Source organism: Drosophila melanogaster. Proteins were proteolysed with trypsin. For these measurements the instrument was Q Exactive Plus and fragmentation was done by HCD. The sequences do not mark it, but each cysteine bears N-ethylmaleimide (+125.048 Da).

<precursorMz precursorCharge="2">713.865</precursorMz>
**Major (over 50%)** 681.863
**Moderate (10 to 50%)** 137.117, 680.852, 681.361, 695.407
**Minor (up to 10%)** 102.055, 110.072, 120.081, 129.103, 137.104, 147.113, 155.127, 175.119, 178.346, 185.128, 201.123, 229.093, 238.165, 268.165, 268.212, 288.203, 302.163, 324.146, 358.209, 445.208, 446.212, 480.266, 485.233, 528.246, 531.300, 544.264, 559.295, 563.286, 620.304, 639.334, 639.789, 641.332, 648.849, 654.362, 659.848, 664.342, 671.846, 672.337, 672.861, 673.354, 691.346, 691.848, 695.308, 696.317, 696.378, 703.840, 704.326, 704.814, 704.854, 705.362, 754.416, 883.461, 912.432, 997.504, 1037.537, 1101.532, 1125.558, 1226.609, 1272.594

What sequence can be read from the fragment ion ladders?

The neutral mass is 1425.715 Da for the 2+ precursor at m/z 713.865.

Reading the y ions from the C-terminus, with water plus a proton (19.018) as the start:
y1 155.127: +136.109 = K(+8.01)
y2 302.163: +147.036 = M(+15.99)
y4 544.264: +242.101 = possibly N + Q (order not shown)
Gap from the last y ion to MH+: 882.46 = an unassigned stretch

The b series goes from the N-terminus, and its starting value is a proton (1.007):
b(n) 268.165: +267.158 = an unassigned stretch
b(n) 528.246: +260.081 = possibly E + M (order not shown)
b(n) 641.332: +113.086 = L/I
b(n) 754.416: +113.084 = L/I
b(n) 883.461: +129.045 = E
b(n) 997.504: +114.043 = N
b(n) 1125.558: +128.054 = Q
b(n) 1272.594: +147.036 = M(+15.99)
Remainder from the last b ion to MH+ minus water: 136.12 = K(+8.01)

Reading, N- to C-terminus: [267.158][260.081]LLENQM[Oxidation]K[Label:13C(6)15N(2)] (unresolved stretches are given as masses). Read L as L or I.

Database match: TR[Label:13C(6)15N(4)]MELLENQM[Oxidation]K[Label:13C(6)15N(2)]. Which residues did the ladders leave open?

TR[Label:13C(6)15N(4)] weighs 267.157, for the gap of 267.158.
ME weighs 260.083, for the gap of 260.081.
Its calculated mass is 1425.707 Da, and the precursor gives 1425.715.

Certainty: high
Marked peaks: 102.055: imm. E | 137.117: y1-H2O | 155.127: y1 | 238.165: y2-CH4SO | 268.165: b2 | 302.163: y2 | 480.266: y4-CH4SO | 528.246: b4 | 544.264: y4 | 563.286: b9 2+ | 641.332: b5 | 681.863: parent-CH4SO 2+ | 704.854: parent-H2O 2+ | 705.362: parent-H2O 2+ iso1 | 754.416: b6 | 883.461: b7 | 997.504: b8 | 1125.558: b9 | 1272.594: b10